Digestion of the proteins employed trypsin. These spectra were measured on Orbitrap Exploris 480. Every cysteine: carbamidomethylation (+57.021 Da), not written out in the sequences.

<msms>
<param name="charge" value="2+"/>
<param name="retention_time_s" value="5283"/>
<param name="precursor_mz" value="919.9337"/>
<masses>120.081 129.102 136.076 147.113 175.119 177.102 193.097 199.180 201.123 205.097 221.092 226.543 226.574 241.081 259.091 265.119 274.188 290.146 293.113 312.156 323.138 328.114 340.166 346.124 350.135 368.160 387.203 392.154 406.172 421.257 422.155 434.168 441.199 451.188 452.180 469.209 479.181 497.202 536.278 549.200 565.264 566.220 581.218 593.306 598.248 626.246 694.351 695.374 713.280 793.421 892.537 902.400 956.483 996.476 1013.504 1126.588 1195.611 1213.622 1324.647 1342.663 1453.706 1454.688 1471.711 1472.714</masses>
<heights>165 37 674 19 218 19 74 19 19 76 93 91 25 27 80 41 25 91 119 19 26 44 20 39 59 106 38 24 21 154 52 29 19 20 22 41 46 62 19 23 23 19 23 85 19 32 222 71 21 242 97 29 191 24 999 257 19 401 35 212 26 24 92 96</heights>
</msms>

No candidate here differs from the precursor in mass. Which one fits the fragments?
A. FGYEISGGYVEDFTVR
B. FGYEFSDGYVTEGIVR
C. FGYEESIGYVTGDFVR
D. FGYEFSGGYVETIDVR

Option C. Count the b and y ions that match: 7 for A, 8 for B, 18 for C and 8 for D.

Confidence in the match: almost certain, 99%
Ions assigned: 1013.50 = y9, 136.08 = Imm-Y, 1213.62 = y11, 1126.59 = y10, 793.42 = y7, 694.35 = y6, 175.12 = y1, 1342.66 = y12, 956.48 = y8, 120.08 = Imm-F, 421.26 = y3, 293.11 = YE internal, 368.16 = b3, 1472.71 = y13 13C, 221.09 = GY internal, 1471.71 = y13, 593.31 = y5, 259.09 = EE internal, 205.10 = b2, 193.10 = GY-CO internal, 497.20 = b4, 350.14 = GYE internal, 422.16 = YEE internal, 328.11 = EES-H2O internal, 265.12 = YE-CO internal, 469.21 = a4, 346.12 = EES internal, 1324.65 = y12-H2O, 626.25 = b5, 241.08 = EE-H2O internal, 1453.71 = y13-H2O, 274.19 = y2, 996.48 = y9-NH3, 1454.69 = y13-NH3, 713.28 = b6, 340.17 = a3, 201.12 = SI internal, 177.10 = a2, 1195.61 = y11-H2O, 536.28 = y4, 598.25 = a5